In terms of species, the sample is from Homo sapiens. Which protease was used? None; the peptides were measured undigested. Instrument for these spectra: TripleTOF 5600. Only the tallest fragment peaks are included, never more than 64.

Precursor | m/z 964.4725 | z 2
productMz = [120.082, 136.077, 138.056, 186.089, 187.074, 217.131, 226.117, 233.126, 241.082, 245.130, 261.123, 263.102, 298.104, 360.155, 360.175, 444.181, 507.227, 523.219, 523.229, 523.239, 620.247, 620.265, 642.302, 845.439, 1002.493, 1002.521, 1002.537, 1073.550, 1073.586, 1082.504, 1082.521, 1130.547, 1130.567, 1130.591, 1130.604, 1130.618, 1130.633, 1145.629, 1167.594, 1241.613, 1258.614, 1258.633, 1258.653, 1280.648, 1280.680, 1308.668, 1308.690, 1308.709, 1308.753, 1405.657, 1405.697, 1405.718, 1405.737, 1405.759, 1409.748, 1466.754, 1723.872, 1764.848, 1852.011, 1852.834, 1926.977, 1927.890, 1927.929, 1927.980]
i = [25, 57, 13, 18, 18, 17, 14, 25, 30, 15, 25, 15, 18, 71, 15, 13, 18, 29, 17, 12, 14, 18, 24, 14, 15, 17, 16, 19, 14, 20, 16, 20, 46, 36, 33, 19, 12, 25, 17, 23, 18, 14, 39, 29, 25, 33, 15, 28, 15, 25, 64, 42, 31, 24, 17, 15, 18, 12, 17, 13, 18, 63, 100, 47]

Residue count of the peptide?
Peptide length = 17 residues.

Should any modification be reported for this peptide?
No, none to report.

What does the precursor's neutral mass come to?
M = (m/z − 1.00728) × 2 = 1926.930 Da.

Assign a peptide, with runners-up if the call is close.
#1 YPFDFQGARIITGQEEG | 99%

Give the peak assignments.
120.082 → imm(F)
136.077 → imm(Y)
187.074 → y_2-H2O
233.126 → a_2
261.123 → b_2
360.155 → int. PFD
444.181 → y_4-H2O
507.227 → int. PFDF
523.219 → b_4
620.247 → y_6
1002.521 → y_9
1073.550 → y_10
1082.504 → b_9
1130.591 → y_11
1241.613 → y_12-NH3
1258.633 → y_12
1280.680 → a_11
1308.668 → b_11
1405.697 → y_13
1409.748 → b_12
1466.754 → b_13
1723.872 → b_15
1764.848 → y_16

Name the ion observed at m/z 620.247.
Ion: y_6. m/z: 620.247. Corresponds to the last 6 residues (TGQEEG), charge 1+.